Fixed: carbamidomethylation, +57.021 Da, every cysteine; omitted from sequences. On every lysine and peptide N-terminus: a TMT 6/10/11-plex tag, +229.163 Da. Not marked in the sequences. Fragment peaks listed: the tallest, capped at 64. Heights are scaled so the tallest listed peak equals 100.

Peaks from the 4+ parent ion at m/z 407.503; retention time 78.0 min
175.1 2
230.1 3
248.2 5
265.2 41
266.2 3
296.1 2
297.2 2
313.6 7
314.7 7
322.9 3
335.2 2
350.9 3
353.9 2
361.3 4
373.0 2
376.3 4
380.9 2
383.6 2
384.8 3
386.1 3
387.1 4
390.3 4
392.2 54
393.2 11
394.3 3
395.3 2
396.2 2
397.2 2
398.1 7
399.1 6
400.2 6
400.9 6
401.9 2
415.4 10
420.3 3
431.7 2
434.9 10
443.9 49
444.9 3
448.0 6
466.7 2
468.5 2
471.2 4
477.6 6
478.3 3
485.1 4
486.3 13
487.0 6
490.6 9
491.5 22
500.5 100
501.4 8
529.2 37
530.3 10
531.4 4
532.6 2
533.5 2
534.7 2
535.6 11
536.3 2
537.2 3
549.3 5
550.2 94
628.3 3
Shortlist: {"KLVSIVHGCR": "confident"}
Mods: only the fixed ones; Molecular formula: C66[13C]8H129N19[15N]2O17S; Monoisotopic mass: 1625.9805 Da; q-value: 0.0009; Protein's organism: Homo sapiens; Stretches of unproven order: K1-S4
Identified fragments: 500.5 b5(2+); 550.2 b6(2+); 392.2 y3; 443.9 b4(2+); 265.2 y4(2+); 529.2 y4; 491.5 b5-18(2+); 393.2 y3 iso1; 530.3 y4 iso1; 628.3 y5; 335.2 y2; 175.1 y1

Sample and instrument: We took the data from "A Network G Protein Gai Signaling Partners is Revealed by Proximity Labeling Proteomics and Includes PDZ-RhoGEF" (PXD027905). The sample was prepared from Homo sapiens. Proteolysis was carried out with trypsin. These are CID spectra acquired on Orbitrap Fusion. Expect fragment mass errors of up to 0.5 m/z.